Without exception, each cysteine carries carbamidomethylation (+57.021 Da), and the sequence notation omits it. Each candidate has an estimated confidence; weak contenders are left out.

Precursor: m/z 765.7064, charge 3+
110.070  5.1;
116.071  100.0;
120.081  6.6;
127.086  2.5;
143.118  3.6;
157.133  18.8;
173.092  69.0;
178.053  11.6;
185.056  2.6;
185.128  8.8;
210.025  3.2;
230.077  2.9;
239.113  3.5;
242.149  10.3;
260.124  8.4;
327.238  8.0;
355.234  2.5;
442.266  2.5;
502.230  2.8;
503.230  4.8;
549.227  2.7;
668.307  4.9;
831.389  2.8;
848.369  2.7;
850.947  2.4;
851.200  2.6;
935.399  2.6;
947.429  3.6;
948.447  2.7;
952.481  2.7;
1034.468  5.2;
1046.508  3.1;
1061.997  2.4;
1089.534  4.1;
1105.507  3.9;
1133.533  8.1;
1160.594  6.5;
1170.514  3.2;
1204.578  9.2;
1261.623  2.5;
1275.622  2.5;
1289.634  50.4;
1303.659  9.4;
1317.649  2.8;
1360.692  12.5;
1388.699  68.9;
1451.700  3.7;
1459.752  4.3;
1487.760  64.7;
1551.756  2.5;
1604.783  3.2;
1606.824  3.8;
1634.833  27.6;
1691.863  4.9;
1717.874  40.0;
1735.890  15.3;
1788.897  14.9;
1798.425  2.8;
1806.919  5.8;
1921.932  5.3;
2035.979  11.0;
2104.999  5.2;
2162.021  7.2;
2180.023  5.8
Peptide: ALGISPFHEHAEVVFTANDSGP
Confidence in the match: 99%
Mods: none
Calculated mass: 2294.0968 Da
Precursor error: +0.3 ppm
Explained intensity: 81%
Backbone bonds with an ion: 16 of 21
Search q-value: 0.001
Protein: Transthyretin (TTR, P02766)
Protein's organism: Homo sapiens
Measured neutral mass: 2294.097 Da
Residues the ladder does not order: A1-L2, P6-E9, N18-D19
Peak labels:
- 116.07: y1
- 173.09: y2
- 260.12: y3
- 185.13: b2
- 242.15: b3
- 355.23: b4
- 442.27: b5
- 952.48: b9
- 1089.53: b10
- 1160.59: b11
- 1289.63: b12
- 1388.70: b13
- 1487.76: b14
- 1634.83: b15
- 1735.89: b16
- 1806.92: b17
- 2035.98: b19
- 1062.00: b20^2
- 2180.02: b21
- 1717.87: b16-H2O
- 1788.90: b17-H2O
- 2105.00: b20-H2O
- 2162.02: b21-H2O
- 157.13: a2
- 327.24: a4
- 1360.69: a13
- 230.08: internal ND
- 110.07: immonium H
- 120.08: immonium F

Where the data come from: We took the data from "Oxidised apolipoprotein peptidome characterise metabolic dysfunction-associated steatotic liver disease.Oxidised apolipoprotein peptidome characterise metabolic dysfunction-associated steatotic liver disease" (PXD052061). The biological source of the sample is Homo sapiens. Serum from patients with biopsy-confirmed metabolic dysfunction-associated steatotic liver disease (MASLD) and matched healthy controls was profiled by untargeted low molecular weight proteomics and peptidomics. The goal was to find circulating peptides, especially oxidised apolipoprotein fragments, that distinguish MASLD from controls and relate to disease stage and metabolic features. Sample details: material: serum. Digestion enzyme: none used. The spectra were recorded on Q Exactive.